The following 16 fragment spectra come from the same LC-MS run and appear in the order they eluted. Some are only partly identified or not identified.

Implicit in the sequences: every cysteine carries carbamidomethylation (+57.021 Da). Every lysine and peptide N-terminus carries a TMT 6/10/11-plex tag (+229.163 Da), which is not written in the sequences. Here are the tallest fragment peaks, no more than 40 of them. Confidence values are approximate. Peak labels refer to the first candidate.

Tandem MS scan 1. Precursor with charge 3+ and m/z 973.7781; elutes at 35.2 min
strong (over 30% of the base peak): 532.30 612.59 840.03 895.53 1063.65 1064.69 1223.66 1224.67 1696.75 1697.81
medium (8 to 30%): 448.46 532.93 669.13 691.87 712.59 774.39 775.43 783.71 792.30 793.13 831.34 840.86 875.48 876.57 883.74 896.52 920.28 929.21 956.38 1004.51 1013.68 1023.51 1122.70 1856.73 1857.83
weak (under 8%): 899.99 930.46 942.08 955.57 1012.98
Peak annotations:
- y(6), 895.53
- y(6)(2+), 448.46
- y(8) +PA, 1063.65
- y(8)(2+), 532.30
- y(9) +C, 1223.66
- y(9)(2+), 612.59
- y(10)(2+) +I, 669.13
- y(11)(2+) +S, 712.59
- y(21)(2+), 1224.67
- b(8), 876.57
- b(13)(2+), 691.87
- b(15)(2+) +NS, 792.30
- b(16) +I, 1696.75
- b(17) +C, 1856.73
- b(17)(2+), 929.21
- b(19)(2+) +PA, 1012.98
- b(16)-18(2+), 840.03
- y(6)+i, 896.52
- y(8)+i, 1064.69
- b(16)+i, 1697.81
- b(17)+i, 1857.83
First choice: GGAGN[Deamidated]TSTSCGDSNSICPAPSTM[Oxidation]SK, probability 0.45 / GGAGNTSTSCGDSN[Deamidated]SICPAPSTM[Oxidation]SK, probability 0.30 / something unlisted, probability 0.25
Measured neutral mass: 2918.312 Da

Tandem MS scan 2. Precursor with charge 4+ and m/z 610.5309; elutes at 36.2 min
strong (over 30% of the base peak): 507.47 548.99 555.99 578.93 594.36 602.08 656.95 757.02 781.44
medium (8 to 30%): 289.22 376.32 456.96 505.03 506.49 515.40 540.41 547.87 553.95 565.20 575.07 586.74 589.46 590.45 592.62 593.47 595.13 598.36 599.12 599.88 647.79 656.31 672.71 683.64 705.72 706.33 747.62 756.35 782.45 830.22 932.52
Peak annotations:
- y(7)(2+), 456.96
- y(8)(2+) +T, 507.47
- y(9)(2+) +T[Dehydrated], 548.99
- y(10)(2+) +S, 592.62
- y(11)(2+) +Q, 656.31
- y(13)(2+) +TV, 756.35
- y(14)(2+) +F, 830.22
- b(3) +YGD, 565.20
- b(5) +SE, 781.44
- b(10)(2+), 672.71
- b(15)-18(2+), 932.52
- b(5)+i, 782.45
First choice: YGDSEFTVQST[Dehydrated]TGHCVHM[Oxidation]R, probability 0.60 / YGDSEFTVQSTT[Dehydrated]GHCVHM[Oxidation]R, probability 0.20 / YGDSEFTVQS[Dehydrated]TTGHCVHM[Oxidation]R, probability 0.10 / something unlisted, probability 0.10
Species: Homo sapiens; Measured neutral mass: 2438.094 Da

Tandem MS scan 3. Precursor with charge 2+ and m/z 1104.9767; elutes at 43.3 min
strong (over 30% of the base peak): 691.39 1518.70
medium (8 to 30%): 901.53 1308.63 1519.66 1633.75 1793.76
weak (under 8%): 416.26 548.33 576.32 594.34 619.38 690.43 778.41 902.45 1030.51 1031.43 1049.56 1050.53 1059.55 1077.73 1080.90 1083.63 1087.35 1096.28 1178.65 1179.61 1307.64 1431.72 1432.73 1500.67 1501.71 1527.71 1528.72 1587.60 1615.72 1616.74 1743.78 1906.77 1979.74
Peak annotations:
- y(4), 594.34
- y(7) +GYS, 901.53
- y(8) +E, 1030.51
- y(12), 1431.72
- y(13) +S, 1518.70
- y(14) +N[Deamidated], 1633.75
- y(15) +C, 1793.76
- b(1) +W, 416.26
- b(3) +CN[Deamidated], 691.39
- b(4) +S, 778.41
- b(7) +GSQ, 1050.53
- b(8) +E, 1179.61
- b(9) +E, 1308.63
- b(11) +GY, 1528.72
- b(13) +SQ, 1743.78
- b(14) +Y, 1906.77
- a(2), 548.33
- prec-18(2+), 1096.28
- y(7)+i, 902.45
- y(8)+i, 1031.43
- y(12)+i, 1432.73
- y(13)+i, 1519.66
First choice: WCN[Deamidated]SGSQEEGYSQYQR, probability 0.95
Molecular formula: C90[13C]4H134N25[15N]O34S; Calculated monoisotopic mass: 2207.9381 Da; Species: Homo sapiens; Measured neutral mass: 2207.939 Da; Order taken from the database: G5-Q7, G10-Y11, Q15-R16

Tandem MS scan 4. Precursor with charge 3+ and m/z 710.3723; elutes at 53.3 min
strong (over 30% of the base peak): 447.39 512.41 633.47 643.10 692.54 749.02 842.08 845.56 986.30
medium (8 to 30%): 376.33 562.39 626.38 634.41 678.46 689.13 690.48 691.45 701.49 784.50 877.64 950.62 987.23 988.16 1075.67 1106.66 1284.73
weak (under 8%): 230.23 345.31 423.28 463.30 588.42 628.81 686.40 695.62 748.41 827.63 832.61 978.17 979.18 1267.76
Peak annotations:
- y(1) +K, 376.33
- y(2) +A, 447.39
- y(3) +D, 562.39
- y(4) +A, 633.47
- y(5) +D, 748.41
- y(6) +P, 845.56
- y(6)(2+), 423.28
- y(8) +FN, 1106.66
- y(11)(2+) +AN[Ammonia-loss]D, 695.62
- b(8)(2+), 512.41
- b(10) +FN, 1284.73
- b(10)(2+), 643.10
- b(12)(2+) +PD, 749.02
- b(13)(2+) +A, 784.50
- b(14)(2+) +D, 842.08
- b(15)(2+) +A, 877.64
- y(6)-18, 827.63
- y(11)-18(2+), 686.40
- b(4)-17, 626.38
- b(10)-17, 1267.76
- y(4)+i, 634.41
First choice: GTVRPAN[Ammonia-loss]DFNPDADAK, probability 0.35 / something unlisted, probability 0.65
Measured neutral mass: 2128.095 Da

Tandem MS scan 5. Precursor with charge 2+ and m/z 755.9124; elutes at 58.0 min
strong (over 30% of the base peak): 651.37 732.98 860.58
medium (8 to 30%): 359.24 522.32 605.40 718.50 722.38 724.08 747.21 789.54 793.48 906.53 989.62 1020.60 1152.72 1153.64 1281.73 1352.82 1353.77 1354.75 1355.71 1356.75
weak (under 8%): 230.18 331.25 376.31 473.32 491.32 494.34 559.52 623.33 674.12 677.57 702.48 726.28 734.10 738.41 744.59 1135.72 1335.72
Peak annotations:
- y(1) +K, 376.31
- y(2) +S[Formyl], 491.32
- y(3) +N, 605.40
- y(4) +L, 718.50
- y(5) +A, 789.54
- y(6) +A, 860.58
- y(7) +E, 989.62
- y(8) +Y, 1152.72
- b(1) +E, 359.24
- b(2) +Y, 522.32
- b(3) +E, 651.37
- b(4) +A, 722.38
- b(5) +A, 793.48
- b(6) +L, 906.53
- b(7) +N, 1020.60
- y(2)-18, 473.32
- a(1), 331.25
- a(2), 494.34
- a(3), 623.33
- prec-18(2+), 747.21
- y(8)+i, 1153.64
First choice: EYEAALNS[Formyl]K, probability 0.90
Molecular formula: C61[13C]8H109N13[15N]2O22; Calculated monoisotopic mass: 1509.8081 Da; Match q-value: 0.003; Species: Homo sapiens; Measured neutral mass: 1509.810 Da; Order taken from the database: none

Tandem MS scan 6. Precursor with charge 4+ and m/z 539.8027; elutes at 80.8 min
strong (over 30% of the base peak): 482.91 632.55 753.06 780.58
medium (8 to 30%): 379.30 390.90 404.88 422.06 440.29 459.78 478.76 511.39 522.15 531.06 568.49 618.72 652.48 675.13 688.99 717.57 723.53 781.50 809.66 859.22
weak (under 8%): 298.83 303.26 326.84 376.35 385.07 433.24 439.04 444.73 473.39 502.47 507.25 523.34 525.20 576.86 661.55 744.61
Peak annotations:
- y(2) +QR, 303.26
- y(3) +H, 440.29
- y(5) +LV, 652.48
- y(5)(2+), 326.84
- y(6) +A, 723.53
- y(7) +G, 780.58
- y(7)(2+), 390.90
- y(10)(3+) +NQL, 379.30
- y(13)(2+) +GVG, 675.13
- b(3)(2+) +RPL, 298.83
- b(5)(2+) +DD[Dehydrated], 404.88
- b(6)(2+) +G, 433.24
- b(10)(2+), 632.55
- b(11)(2+) +L, 688.99
- b(12)(2+) +G, 717.57
- b(13)(2+) +A, 753.06
- b(14)(2+) +L, 809.66
- b(15)(2+) +V, 859.22
- b(7)(2+) or y(14)(3+), 482.91
- y(9)(2+) or b(8)(2+), 511.39
- y(7)+i, 781.50
First choice: RPLDD[Dehydrated]GVGNQLGALVHQR, probability 0.45 / RPLD[Dehydrated]DGVGNQLGALVHQR, probability 0.45 / something unlisted, probability 0.10
Species: Homo sapiens; Measured neutral mass: 2155.182 Da

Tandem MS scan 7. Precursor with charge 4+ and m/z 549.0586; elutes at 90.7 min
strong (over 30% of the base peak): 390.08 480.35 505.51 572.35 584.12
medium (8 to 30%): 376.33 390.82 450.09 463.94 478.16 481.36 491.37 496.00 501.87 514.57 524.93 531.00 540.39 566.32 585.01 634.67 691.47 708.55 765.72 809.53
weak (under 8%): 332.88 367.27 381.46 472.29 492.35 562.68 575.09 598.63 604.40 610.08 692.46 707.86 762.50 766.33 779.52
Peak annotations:
- y(1) +K, 376.33
- y(2) +D, 491.37
- y(3) +L, 604.40
- y(4) +S, 691.47
- y(5) +A, 762.50
- y(9)(2+), 584.12
- y(10)(2+) +T, 634.67
- y(12)(2+) +DF, 765.72
- y(14)(3+) +PS, 572.35
- b(1) +H, 367.27
- b(2) +L, 480.35
- b(4)(2+) +PS, 332.88
- b(5) +D, 779.52
- b(6)(2+) +F, 463.94
- b(7)(2+) +T, 514.57
- b(9)(2+) +PA, 598.63
- b(11)(3+) +VH, 478.16
- b(12)(3+) +A, 501.87
- b(13)(3+) +S, 531.00
- b(2)+i, 481.36
- y(2)+i, 492.35
- y(4)+i, 692.46
First choice: HLPSDFTPAVHASLDK, probability 0.99
Molecular formula: C94[13C]8H159N23[15N]2O28; Calculated monoisotopic mass: 2192.1995 Da; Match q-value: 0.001; Species: Bos taurus; Measured neutral mass: 2192.205 Da; Order taken from the database: P3-S4, P8-A9, V10-H11

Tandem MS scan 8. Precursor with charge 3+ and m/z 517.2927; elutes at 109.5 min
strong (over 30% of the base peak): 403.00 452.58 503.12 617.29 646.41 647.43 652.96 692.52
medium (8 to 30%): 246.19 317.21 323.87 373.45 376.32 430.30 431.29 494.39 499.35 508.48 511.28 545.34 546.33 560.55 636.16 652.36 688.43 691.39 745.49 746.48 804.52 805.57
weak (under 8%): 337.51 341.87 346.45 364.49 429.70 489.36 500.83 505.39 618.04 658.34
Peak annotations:
- y(2) +AR, 246.19
- y(3) +A, 317.21
- y(4) +L, 430.30
- y(5) +D, 545.34
- y(6) +T, 646.41
- y(6)(2+), 323.87
- y(7) +V, 745.49
- y(7)(2+), 373.45
- y(8)(2+) +I, 429.70
- b(4), 691.39
- b(5) +I, 804.52
- b(5)(2+), 403.00
- b(6)(2+) +V, 452.58
- b(7)(2+) +T, 503.12
- b(8)(2+) +D, 560.55
- b(9)(2+) +L, 617.29
- b(10)(2+) +A, 652.36
- prec-18(3+), 511.28
- y(4)+i, 431.29
First choice: CSTLIVTDLAAR at M+1, probability 0.99
Molecular formula: C63[13C]4H118N17[15N]O21S; Calculated monoisotopic mass: 1547.8544 Da; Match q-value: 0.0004; Species: Homo sapiens; Measured neutral mass: 1548.856 Da (M+1 peak); Order taken from the database: C1-L4, A11-R12

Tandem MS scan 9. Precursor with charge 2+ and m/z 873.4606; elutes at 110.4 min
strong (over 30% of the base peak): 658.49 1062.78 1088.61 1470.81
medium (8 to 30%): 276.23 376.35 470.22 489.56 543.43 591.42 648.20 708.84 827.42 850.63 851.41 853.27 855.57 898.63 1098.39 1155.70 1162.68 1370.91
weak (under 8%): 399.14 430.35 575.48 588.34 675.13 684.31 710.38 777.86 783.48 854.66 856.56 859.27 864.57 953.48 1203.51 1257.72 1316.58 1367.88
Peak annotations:
- y(2) +TR, 276.23
- y(5) +LSD, 591.42
- y(10), 1088.61
- y(11) +D, 1203.51
- y(12) +L, 1316.58
- y(13)(2+) +V, 708.84
- b(2) +TV, 430.35
- b(3) +L, 543.43
- b(4) +D, 658.49
- b(6) +PV, 854.66
- b(9) +T[Formyl]GD, 1155.70
- b(12) +LSD, 1470.81
- prec-18(2+), 864.57
First choice: TVLDPVT[Formyl]GDLSDTR, probability 0.80 / something unlisted, probability 0.20
Measured neutral mass: 1744.907 Da

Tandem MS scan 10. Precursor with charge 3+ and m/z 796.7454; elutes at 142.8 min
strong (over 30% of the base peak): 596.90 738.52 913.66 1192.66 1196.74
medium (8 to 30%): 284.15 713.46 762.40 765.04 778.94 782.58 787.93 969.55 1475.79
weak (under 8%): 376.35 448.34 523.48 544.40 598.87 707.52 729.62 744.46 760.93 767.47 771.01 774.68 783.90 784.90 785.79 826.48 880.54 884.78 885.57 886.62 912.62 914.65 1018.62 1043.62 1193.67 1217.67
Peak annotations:
- y(4), 544.40
- y(11), 1192.66
- y(11)(2+), 596.90
- y(14) +PGE, 1475.79
- y(14)(2+), 738.52
- b(4), 713.46
- b(6) +SL, 913.66
- b(9) +PGE, 1196.74
- b(9)(2+), 598.87
- b(18)(2+), 1043.62
- b(5)-18, 782.58
- b(6)+i, 914.65
- y(11)+i, 1193.67
First choice: LPLCSLPGEPGN[Ammonia-loss]GPDQQLQR, probability 0.30 / LPLCSLPGEPGNGPDQ[Ammonia-loss]QLQR, probability 0.05 / something unlisted, probability 0.65
Measured neutral mass: 2387.214 Da

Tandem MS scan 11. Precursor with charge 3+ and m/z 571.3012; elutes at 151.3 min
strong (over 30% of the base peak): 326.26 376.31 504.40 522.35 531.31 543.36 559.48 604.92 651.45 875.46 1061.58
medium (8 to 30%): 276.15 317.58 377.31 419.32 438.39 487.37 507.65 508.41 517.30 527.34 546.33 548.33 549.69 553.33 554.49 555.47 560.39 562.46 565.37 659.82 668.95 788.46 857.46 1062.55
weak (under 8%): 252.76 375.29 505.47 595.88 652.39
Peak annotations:
- y(1) +K, 376.31
- y(2) +Q, 504.40
- y(2)(2+), 252.76
- y(3) +F, 651.45
- y(3)(2+), 326.26
- y(4)(2+) +W, 419.32
- b(6), 788.46
- b(7) +S, 875.46
- b(7)(2+), 438.39
- b(8) +W, 1061.58
- b(9)(2+) +F, 604.92
- y(2)-17, 487.37
- b(7)-18, 857.46
- b(8)-18(2+), 522.35
- b(9)-18(2+), 595.88
- b(3) or b(8)(2+), 531.31
- prec-18(3+), 565.37
- y(2)+i, 505.47
- y(3)+i, 652.39
- b(8)+i, 1062.55
First choice: FD[Dehydrated]GAEGSWFQK, probability 0.40 / FDGAEGS[Dehydrated]WFQK, probability 0.20 / FDGAE[Dehydrated]GSWFQK, probability 0.20 / something unlisted, probability 0.20
Species: Homo sapiens; Measured neutral mass: 1710.882 Da

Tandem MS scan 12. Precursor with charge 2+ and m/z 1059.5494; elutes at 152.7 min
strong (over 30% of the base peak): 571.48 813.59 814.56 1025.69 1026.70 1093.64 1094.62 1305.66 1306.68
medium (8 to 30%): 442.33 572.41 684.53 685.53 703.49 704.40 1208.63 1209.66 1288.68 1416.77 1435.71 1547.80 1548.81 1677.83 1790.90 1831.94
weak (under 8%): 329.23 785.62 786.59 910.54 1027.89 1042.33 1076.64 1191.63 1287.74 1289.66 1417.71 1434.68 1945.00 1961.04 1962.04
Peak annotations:
- y(6), 703.49
- y(9) +NFE, 1093.64
- y(10) +N[Deamidated], 1208.63
- y(11) +P, 1305.66
- y(12) +E, 1434.68
- y(13) +L, 1547.80
- b(1) +V, 329.23
- b(2) +L, 442.33
- b(3) +E, 571.48
- b(4) +L, 684.53
- b(5) +E, 813.59
- b(6) +P, 910.54
- b(7) +N[Deamidated], 1025.69
- y(9)-17, 1076.64
- y(10)-17, 1191.63
- y(11)-18, 1287.74
- y(11)-17, 1288.68
- y(12)-18, 1416.77
- a(5), 785.62
- b(3)+i, 572.41
- y(11)-17+i, 1289.66
First choice: VLELEPN[Deamidated]NFEATNELR, probability 0.98
Molecular formula: C90[13C]4H149N22[15N]O32; Calculated monoisotopic mass: 2117.0844 Da; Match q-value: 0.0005; Species: Homo sapiens; Measured neutral mass: 2117.084 Da; Order taken from the database: N8-E10, A11-R16

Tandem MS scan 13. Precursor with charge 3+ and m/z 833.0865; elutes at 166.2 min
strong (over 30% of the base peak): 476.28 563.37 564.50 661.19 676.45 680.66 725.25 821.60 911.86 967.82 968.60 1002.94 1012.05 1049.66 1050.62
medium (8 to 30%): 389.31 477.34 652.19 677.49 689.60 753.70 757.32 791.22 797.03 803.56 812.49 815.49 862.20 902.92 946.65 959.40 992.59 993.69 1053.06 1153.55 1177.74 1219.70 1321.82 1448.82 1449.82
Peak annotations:
- y(3) +TLR, 389.31
- y(4) +S, 476.28
- y(5) +S, 563.37
- y(6) +L, 676.45
- y(9) +CGV, 992.59
- y(10) +G, 1049.66
- y(12) +GA, 1177.74
- b(6), 946.65
- b(8) +CL, 1219.70
- b(10)(2+) +TG, 689.60
- b(11) +A, 1448.82
- b(11)(2+), 725.25
- b(12)(2+) +G, 753.70
- b(14)(2+) +CG, 862.20
- b(15)(2+) +V, 911.86
- b(16)(2+) +L, 967.82
- y(8)-17, 815.49
- b(10)-18(2+), 680.66
- y(4)+i, 477.34
- y(5)+i, 564.50
- y(6)+i, 677.49
- b(11)+i, 1449.82
First choice: LSLQN[Deamidated]CCLTGAGCGVLSSTLR, probability 0.65 / LSLQ[Deamidated]NCCLTGAGCGVLSSTLR, probability 0.20
Species: Homo sapiens; Measured neutral mass: 2496.238 Da

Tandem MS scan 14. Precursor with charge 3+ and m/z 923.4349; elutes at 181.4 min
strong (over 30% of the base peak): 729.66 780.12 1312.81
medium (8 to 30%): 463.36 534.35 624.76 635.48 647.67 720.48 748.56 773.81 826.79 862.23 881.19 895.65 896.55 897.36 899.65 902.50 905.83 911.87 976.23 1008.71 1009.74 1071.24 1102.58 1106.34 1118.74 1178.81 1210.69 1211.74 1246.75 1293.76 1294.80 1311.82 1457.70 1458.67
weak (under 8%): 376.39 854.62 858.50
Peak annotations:
- y(12), 1102.58
- y(17), 1457.70
- y(17)(2+), 729.66
- y(18)(2+) +T, 780.12
- y(20)(2+) +N[Deamidated]S, 881.19
- b(3) +YIE, 635.48
- b(4) +L, 748.56
- b(5) +F, 895.65
- b(6) +L, 1008.71
- b(8) +N[Deamidated]S, 1210.69
- b(9) +T, 1311.82
- y(10)-17, 897.36
- b(9)-18, 1293.76
- b(18)-18(2+), 976.23
- b(23)-18(2+), 1178.81
- y(17)-18(2+) or a(4), 720.48
- b(6)+i, 1009.74
- b(8)+i, 1211.74
- y(17)+i, 1458.67
First choice: YIELFLN[Deamidated]STPGGGSGMGGSGM[Oxidation]GGYGR, probability 0.65 / YIELFLN[Deamidated]STPGGGSGM[Oxidation]GGSGMGGYGR, probability 0.15 / something unlisted, probability 0.20
Measured neutral mass: 2767.283 Da

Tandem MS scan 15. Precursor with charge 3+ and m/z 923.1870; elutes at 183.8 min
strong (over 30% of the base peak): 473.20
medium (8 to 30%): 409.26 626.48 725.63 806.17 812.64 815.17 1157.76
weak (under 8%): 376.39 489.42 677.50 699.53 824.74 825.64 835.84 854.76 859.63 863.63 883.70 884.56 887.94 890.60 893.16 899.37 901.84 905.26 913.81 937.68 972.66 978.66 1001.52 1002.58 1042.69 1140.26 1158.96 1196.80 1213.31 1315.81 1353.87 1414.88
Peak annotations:
- y(1) +K, 376.39
- y(2) +I, 489.42
- y(3) +H, 626.48
- y(4) +V, 725.63
- y(5) +V, 824.74
- y(6) +L, 937.68
- y(9) +CQQ, 1353.87
- y(9)(2+), 677.50
- y(12)(2+) +GTV, 806.17
- y(13)(2+) +N[Deamidated], 863.63
- y(15)(2+) +TE, 978.66
- y(19)(2+), 1213.31
- b(4), 699.53
- b(5) +I, 812.64
- b(7) +TE, 1042.69
- b(8) +N[Deamidated], 1157.76
- b(10) +GT, 1315.81
- b(11) +V, 1414.88
- b(15)(2+), 972.66
- b(18)(2+) +VVH, 1140.26
- y(13)-18(2+), 854.76
- y(5)+i, 825.64
First choice: LNELITEN[Deamidated]GTVCQQLVVHIK, probability 0.98
Molecular formula: C116[13C]8H209N29[15N]2O37S; Calculated monoisotopic mass: 2766.5355 Da; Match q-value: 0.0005; Species: Homo sapiens; Measured neutral mass: 2766.539 Da; Order taken from the database: N2-L4, T6-E7, G9-T10, C12-Q14

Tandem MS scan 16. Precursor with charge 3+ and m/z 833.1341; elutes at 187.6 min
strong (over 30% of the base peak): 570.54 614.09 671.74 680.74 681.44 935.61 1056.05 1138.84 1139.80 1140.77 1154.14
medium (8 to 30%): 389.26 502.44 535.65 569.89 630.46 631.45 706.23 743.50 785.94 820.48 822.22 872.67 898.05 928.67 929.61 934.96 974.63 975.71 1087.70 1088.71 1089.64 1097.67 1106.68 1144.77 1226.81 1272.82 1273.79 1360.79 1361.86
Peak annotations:
- y(3) +TIR, 389.26
- y(4) +L, 502.44
- y(5) +Q, 630.46
- y(6) +I, 743.50
- y(8) +GQ, 928.67
- y(10) +PL, 1138.84
- y(10)(2+), 569.89
- y(13)(2+) +GQS, 706.23
- b(7), 974.63
- b(8) +L, 1087.70
- b(9) +G, 1144.77
- b(10) +Q, 1272.82
- b(11)(2+) +S, 680.74
- b(16)(2+), 934.96
- b(11)-18(2+), 671.74
First choice: QLEN[Deamidated]GTTLGQSPLGQIQLTIR, probability 0.80 / Q[Deamidated]LENGTTLGQSPLGQIQLTIR, probability 0.10
Species: Homo sapiens; Measured neutral mass: 2496.380 Da

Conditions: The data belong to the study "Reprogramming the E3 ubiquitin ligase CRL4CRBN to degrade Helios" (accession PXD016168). The analysed material came from Homo sapiens. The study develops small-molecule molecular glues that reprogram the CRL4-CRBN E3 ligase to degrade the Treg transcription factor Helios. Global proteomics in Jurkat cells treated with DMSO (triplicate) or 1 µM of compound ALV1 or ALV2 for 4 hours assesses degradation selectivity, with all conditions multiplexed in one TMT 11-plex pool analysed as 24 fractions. The sample: run type: fraction series; strain: Jurkat; material: cells; health: T-cell acute lymphoblastic leukemia cell line; time: 4 hours; tmt channels: vehicle (DMSO) x3, ALV1 1 µM, ALV2 1 µM; fraction: 17. Protease: trypsin. The instrument in this experiment was Orbitrap Fusion Lumos; ions were fragmented by CID. Expect fragment mass errors of up to 0.5 m/z.